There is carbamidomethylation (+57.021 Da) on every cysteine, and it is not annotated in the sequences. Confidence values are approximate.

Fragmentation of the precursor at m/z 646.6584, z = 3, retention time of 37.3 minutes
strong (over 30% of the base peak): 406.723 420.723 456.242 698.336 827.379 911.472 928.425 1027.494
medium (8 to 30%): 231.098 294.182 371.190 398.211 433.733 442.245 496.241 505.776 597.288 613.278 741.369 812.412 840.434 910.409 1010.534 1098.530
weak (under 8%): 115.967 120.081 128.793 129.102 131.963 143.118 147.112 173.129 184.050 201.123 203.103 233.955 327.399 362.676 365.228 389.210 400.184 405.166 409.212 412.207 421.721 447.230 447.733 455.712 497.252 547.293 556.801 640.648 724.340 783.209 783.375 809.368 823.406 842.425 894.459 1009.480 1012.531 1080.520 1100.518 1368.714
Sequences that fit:
  KVHFDNVAVTETTSDFK (confidence 0.99)
Mass error: +0.2 ppm
Matched intensity: 79%
Backbone bonds with an ion: 12 of 16
Marked peaks: {"120.081": "Imm-F", "129.102": "y1-H2O", "147.112": "y1", "173.129": "int. VT-CO", "201.123": "int. VT", "203.103": "int. TT", "231.098": "int. TE", "294.182": "y2", "362.676": "b6-NH3(2+)", "365.228": "b3", "371.190": "b6(2+)", "400.184": "int. DNVA", "409.212": "y3", "412.207": "b7-NH3(2+)", "420.723": "b7(2+)", "447.230": "b8-H2O(2+)", "447.733": "b8-NH3(2+)", "455.712": "y8-H2O(2+)", "456.242": "b8(2+)", "496.241": "y4", "505.776": "b9(2+)", "547.293": "b10-H2O(2+)", "597.288": "y5", "640.648": "precursor-H2O(3+)", "698.336": "y6", "724.340": "b6-NH3", "741.369": "b6", "809.368": "y7-H2O", "823.406": "b7-NH3", "827.379": "y7", "840.434": "b7", "894.459": "b8-NH3", "910.409": "y8-H2O", "911.472": "b8", "928.425": "y8", "1009.480": "y9-H2O", "1010.534": "b9", "1027.494": "y9", "1080.520": "y10-H2O", "1098.530": "y10"}

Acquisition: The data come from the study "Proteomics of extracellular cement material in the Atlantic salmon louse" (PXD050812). Taxon: Lepeophtheirus salmonis. Experimental condition: material: cement (egg string material); time: adult female; extract: SDS-PAGE gel band at 100 kDa. Proteolysis: trypsin. The measurements used Orbitrap Eclipse as the mass spectrometer and HCD for fragmentation.